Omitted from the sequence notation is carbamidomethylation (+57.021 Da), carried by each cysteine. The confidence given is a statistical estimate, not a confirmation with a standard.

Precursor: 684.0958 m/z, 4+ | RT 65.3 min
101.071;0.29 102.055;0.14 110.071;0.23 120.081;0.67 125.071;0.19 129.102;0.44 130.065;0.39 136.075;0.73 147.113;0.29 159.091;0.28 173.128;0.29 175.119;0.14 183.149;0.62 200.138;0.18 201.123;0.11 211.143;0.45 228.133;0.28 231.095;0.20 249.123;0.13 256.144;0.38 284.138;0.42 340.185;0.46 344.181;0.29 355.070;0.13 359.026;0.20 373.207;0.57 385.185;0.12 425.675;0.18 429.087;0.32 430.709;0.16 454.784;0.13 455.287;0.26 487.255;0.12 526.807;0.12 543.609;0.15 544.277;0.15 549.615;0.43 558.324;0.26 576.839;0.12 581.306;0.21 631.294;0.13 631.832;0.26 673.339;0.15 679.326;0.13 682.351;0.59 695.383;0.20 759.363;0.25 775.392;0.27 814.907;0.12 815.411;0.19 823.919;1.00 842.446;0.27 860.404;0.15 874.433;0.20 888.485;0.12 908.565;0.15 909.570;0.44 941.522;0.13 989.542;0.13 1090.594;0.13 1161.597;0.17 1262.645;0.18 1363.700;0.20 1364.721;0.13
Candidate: GGIPLEFGSQTPWTTGYVFHGKPEK
Estimated confidence: confident
Molecular formula: C128H185N31O36
Mass error: -2.1 ppm
Share of listed intensity explained: 67%
Backbone bonds with an ion: 12 of 24
Species: Homo sapiens
Neutral mass: 2732.354 Da
Interpreted peaks:
* 147.113 = y1 +K
* 373.207 = y3 +PE
* 558.324 = y5 +GK
* 695.383 = y6 +H
* 842.446 = y7 +F
* 941.522 = y8 +V
* 1161.597 = y10 +GY
* 581.306 = y10^2
* 1262.645 = y11 +T
* 631.832 = y11^2
* 1363.700 = y12 +T
* 682.351 = y12^2
* 775.392 = y13^2 +W
* 823.919 = y14^2 +P
* 549.615 = y14^3
* 228.133 = b3 +GGI
* 129.102 = y1-H2O
* 544.277 = y9-NH3^2
* 814.907 = y14-H2O^2
* 815.411 = y14-NH3^2
* 200.138 = a3
* 183.149 = internal-IP-CO
* 211.143 = internal-IP
* 256.144 = internal-PW-CO
* 284.138 = internal-PW
* 340.185 = internal-PLE
* 385.185 = internal-TPW
* 487.255 = internal-PLEF
* 101.071 = imm(Q)
* 102.055 = imm(E)
* 110.071 = imm(H)
* 120.081 = imm(F)
* 136.075 = imm(Y)
* 159.091 = imm(W)

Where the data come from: Organism: Homo sapiens. Recorded for this sample: material: ejaculated spermatozoa. Proteins were digested with trypsin. Precursor fragmentation: HCD.